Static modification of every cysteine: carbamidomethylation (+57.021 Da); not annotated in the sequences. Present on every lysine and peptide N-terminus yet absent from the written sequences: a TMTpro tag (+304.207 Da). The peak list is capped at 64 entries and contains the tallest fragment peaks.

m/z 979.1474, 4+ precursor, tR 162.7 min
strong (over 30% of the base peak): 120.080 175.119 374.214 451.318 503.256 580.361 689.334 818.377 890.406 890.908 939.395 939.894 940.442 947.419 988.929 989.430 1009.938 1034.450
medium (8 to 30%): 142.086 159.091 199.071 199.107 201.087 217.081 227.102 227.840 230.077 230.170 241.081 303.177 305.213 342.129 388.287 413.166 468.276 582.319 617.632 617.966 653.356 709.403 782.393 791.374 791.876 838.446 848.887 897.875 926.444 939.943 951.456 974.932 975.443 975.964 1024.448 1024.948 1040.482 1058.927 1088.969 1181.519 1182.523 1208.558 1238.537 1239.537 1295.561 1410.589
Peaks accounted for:
y1 +R 175.119
y2 +Q 303.177
y3 +A 374.214
y4 +E 503.256
y5 +W 689.334
y6 +E 818.377
y7 +E 947.419
y8 +S 1034.450
y9 +F 1181.519
y10 +G 1238.537
y11 +G 1295.561
y12 +D 1410.589
b1 +Y 468.276
b2 +N 582.319
b3 +A 653.356
b4 +E 782.393
b12++ 897.875
b11-H3PO4++ 791.374
b12-H3PO4++ 848.887
b13-H3PO4++ 939.395
b14-H3PO4++ 988.929
b15-H3PO4++ 1024.448
b16-H3PO4++ 1088.969
ES-H2O internal 199.071
AE internal 201.087
ES internal 217.081
ND internal 230.077
imm(F) 120.080
imm(W) 159.091
whole tag 305.213
b11-H3PO4++ 13C 791.876
b13-H3PO4++ 13C 939.894
b14-H3PO4++ 13C 989.430
b15-H3PO4++ 13C 1024.948
y9 13C 1182.523
y10 13C 1239.537
Putative peptide: YNAES[Phospho]TERESQDT[Phospho]VAENDDGGFSEEWEAQR (0.65); alternatively YNAEST[Phospho]ERESQDT[Phospho]VAENDDGGFSEEWEAQR (0.15); alternatively YNAESTERES[Phospho]QDT[Phospho]VAENDDGGFSEEWEAQR (0.15)
Protein match: Presenilin-1 (PSEN1, P49768)
Residues: 315-344
Precursor neutral mass: 3912.560 Da

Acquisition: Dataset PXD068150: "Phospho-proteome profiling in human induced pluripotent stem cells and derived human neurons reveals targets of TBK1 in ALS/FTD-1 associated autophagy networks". Organism of origin: Homo sapiens. Sample details: method: TMTpro 18-plex, Orbitrap HCD MS2. The protease used was trypsin. Fragmentation was done with HCD.